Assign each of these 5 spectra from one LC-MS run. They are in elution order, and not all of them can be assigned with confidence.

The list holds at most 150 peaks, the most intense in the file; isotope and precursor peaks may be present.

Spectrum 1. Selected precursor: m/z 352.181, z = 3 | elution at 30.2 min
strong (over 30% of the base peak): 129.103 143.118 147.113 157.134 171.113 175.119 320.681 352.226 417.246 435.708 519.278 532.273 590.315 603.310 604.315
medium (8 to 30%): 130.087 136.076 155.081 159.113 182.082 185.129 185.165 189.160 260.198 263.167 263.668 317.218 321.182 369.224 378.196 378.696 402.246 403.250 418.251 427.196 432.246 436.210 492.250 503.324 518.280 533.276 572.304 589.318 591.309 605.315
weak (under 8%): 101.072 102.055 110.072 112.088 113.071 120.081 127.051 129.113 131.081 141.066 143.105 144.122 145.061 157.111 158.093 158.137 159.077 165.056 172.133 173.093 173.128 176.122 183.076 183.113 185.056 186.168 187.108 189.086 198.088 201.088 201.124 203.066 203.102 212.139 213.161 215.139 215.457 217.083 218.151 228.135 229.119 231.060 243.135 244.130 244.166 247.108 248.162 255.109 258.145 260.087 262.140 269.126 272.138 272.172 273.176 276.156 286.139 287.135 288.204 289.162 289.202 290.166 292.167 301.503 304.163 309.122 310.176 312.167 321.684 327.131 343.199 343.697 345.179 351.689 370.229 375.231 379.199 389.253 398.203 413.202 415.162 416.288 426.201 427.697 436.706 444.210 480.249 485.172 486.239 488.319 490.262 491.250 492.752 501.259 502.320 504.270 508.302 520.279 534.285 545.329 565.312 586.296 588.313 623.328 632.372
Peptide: ALDDDRPPR (confidence 0.99)
Matched peaks: 112.09 = immonium R-NH3, 129.11 = immonium R, 157.13 = a2, 158.09 = y1-NH3, 158.14 = a2 iso1, 175.12 = y1, 176.12 = y1 iso1, 185.13 = b2, 263.17 = y4 2+, 263.67 = y4 2+ iso1, 272.17 = y2, 273.18 = y2 iso1, 312.17 = y5-NH3 2+, 320.68 = y5 2+, 321.18 = y5 2+ iso1, 321.68 = y5 2+ iso2, 369.22 = y3, 370.23 = y3 iso1, 378.20 = y6 2+, 378.70 = y6 2+ iso1, 379.20 = y6 2+ iso2, 427.20 = y7-NH3 2+, 427.70 = y7-NH3 2+ iso1, 435.71 = y7 2+, 436.21 = y7 2+ iso1, 492.25 = y8 2+, 492.75 = y8 2+ iso1, 508.30 = y4-NH3, 623.33 = y5-NH3

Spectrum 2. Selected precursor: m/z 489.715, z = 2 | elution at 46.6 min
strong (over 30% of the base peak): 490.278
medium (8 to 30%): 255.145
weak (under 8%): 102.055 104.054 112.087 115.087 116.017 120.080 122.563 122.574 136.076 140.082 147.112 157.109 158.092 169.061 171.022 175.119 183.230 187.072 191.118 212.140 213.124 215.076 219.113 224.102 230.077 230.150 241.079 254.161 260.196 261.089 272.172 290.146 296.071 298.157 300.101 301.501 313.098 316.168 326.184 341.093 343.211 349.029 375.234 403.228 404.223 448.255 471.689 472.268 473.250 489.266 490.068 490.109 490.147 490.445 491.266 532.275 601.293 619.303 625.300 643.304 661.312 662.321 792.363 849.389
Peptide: EGMEEIDR (confidence 0.98)
Matched peaks: 102.06 = a1, 104.05 = immonium M, 112.09 = immonium R-NH3, 157.11 = y1-H2O, 158.09 = y1-NH3, 169.06 = b2-H2O, 175.12 = y1, 187.07 = b2, 290.15 = y2, 300.10 = b3-H2O, 403.23 = y3, 532.28 = y4, 643.30 = y5-H2O, 661.31 = y5, 662.32 = y5 iso1, 792.36 = y6, 849.39 = y7

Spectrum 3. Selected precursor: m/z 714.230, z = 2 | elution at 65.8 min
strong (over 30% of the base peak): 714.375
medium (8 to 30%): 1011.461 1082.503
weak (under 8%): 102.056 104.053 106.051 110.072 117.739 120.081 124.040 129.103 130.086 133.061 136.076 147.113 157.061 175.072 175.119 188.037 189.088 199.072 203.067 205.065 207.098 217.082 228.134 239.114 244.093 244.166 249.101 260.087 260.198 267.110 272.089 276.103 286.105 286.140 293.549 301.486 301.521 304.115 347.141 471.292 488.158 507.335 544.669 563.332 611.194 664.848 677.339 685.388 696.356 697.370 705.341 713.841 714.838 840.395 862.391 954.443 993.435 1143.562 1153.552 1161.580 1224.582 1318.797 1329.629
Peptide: no reliable match

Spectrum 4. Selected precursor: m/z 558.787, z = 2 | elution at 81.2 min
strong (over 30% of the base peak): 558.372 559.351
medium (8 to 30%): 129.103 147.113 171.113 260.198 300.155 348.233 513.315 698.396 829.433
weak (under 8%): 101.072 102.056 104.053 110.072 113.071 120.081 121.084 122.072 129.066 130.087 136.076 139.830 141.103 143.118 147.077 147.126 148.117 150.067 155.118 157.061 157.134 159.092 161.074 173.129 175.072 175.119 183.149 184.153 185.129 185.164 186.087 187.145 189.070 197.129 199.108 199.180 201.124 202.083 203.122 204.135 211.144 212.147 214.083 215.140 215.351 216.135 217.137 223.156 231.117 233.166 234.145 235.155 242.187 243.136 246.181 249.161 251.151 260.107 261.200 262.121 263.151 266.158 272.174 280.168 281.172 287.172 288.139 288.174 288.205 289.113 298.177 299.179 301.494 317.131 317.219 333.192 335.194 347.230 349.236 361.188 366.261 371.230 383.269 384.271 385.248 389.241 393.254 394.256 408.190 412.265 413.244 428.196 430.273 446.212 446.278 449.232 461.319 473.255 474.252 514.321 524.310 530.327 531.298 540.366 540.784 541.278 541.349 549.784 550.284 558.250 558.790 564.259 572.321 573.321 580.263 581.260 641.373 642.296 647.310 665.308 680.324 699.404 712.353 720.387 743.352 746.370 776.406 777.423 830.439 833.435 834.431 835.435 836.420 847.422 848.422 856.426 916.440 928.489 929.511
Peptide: GMVMGQPGALR (confidence 0.90)
Matched peaks: 101.07 = immonium Q, 104.05 = immonium M, 161.07 = a2, 175.12 = y1, 189.07 = b2, 288.14 = b3, 288.21 = y2, 513.32 = y5, 514.32 = y5 iso1, 549.78 = p-H2O 2+, 550.28 = p-H2O 2+ iso1, 558.79 = p 2+, 641.37 = y6, 698.40 = y7, 699.40 = y7 iso1, 829.43 = y8, 830.44 = y8 iso1

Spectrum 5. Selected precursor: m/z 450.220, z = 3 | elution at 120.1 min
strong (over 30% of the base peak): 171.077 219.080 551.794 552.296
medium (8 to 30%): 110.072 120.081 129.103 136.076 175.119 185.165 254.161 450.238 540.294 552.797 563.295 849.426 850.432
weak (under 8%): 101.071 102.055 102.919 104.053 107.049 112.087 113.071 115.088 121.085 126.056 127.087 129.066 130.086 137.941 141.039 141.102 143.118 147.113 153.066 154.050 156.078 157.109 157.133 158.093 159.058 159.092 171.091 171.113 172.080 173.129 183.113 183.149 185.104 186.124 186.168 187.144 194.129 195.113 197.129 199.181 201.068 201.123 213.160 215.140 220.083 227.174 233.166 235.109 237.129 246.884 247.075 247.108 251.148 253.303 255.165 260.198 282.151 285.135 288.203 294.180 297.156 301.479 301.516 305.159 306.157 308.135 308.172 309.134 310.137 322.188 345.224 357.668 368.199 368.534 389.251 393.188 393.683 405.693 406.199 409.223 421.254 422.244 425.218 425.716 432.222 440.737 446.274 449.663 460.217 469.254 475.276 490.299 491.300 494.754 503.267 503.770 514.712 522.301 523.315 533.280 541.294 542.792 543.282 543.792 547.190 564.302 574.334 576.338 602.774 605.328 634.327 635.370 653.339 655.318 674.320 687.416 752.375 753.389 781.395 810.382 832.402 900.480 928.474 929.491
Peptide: DMPRPPDAFFR (confidence 0.99)
Matched peaks: 104.05 = immonium M, 112.09 = immonium R-NH3, 120.08 = immonium F, 121.09 = immonium F iso1, 157.11 = y1-H2O, 158.09 = y1-NH3, 175.12 = y1, 195.11 = int(PP), 219.08 = a2, 220.08 = a2 iso1, 247.08 = b2, 254.16 = int(PR), 255.17 = int(PR) iso1, 305.16 = y2-NH3, 322.19 = y2, 368.20 = y9 3+, 368.53 = y9 3+ iso1, 425.22 = y7 2+, 425.72 = y7 2+ iso1, 469.25 = y3, 494.75 = y8-NH3 2+, 503.27 = y8 2+, 503.77 = y8 2+ iso1, 540.29 = y4, 541.29 = y4 iso1, 542.79 = y9-H2O 2+, 543.28 = y9-NH3 2+, 551.79 = y9 2+, 552.30 = y9 2+ iso1, 552.80 = y9 2+ iso2, 563.30 = int(PRPPD), 564.30 = int(PRPPD) iso1, 634.33 = int(PRPPDA), 655.32 = y5, 752.38 = y6, 832.40 = y7-NH3, 849.43 = y7, 850.43 = y7 iso1

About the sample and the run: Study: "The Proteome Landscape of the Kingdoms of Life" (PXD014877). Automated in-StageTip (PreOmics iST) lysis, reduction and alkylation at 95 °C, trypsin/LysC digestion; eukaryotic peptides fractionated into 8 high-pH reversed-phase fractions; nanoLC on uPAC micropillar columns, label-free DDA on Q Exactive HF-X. Recorded for this sample: organism: Gallus gallus; fraction: high-pH fraction 7. The digestion used trypsin. Ions fragmented via HCD.